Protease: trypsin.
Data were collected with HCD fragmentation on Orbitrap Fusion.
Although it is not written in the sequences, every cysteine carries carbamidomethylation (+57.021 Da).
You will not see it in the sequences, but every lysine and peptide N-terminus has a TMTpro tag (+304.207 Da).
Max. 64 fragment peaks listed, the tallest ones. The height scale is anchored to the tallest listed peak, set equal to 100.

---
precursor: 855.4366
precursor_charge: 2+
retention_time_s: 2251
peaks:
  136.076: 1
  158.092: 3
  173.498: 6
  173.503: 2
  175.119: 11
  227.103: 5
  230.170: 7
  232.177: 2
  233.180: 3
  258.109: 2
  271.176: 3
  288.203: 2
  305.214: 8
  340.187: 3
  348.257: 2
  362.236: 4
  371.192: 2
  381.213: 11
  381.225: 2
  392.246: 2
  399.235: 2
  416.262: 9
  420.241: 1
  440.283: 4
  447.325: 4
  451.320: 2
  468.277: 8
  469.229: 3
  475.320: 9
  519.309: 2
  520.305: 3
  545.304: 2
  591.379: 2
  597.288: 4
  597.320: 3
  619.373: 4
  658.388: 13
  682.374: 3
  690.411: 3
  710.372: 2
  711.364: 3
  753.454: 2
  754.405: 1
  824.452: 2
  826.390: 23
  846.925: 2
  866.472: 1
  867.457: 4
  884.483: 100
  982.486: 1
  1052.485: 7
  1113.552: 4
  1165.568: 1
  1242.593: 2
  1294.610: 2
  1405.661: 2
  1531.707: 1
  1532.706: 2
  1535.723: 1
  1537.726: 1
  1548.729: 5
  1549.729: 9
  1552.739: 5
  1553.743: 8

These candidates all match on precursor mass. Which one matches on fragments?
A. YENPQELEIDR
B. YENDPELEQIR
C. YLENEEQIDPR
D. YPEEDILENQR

B; YENDPELEQIR.

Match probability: 0.99
Identified fragments:
884.483 y(7)
826.390 b(4)
658.388 y(5)
175.119 y(1)
416.262 y(3)
468.277 b(1)
305.214 intact tag
1052.485 b(6)
227.103 internal PE
440.283 a(1)
867.457 y(7)-NH3
597.288 internal PELEQ
1113.552 y(9)
597.320 b(2)
711.364 b(3)
340.187 internal PEL
469.229 internal PELE
271.176 y(2)-NH3
158.092 y(1)-NH3
545.304 y(4)
288.203 y(2)
846.925 parent-NH3++
371.192 internal LEQ
710.372 internal PELEQI
399.235 y(3)-NH3
1242.593 y(10)
1294.610 b(8)
258.109 internal EQ
866.472 y(7)-H2O
1165.568 b(7)
982.486 y(8)-NH3
136.076 imm Y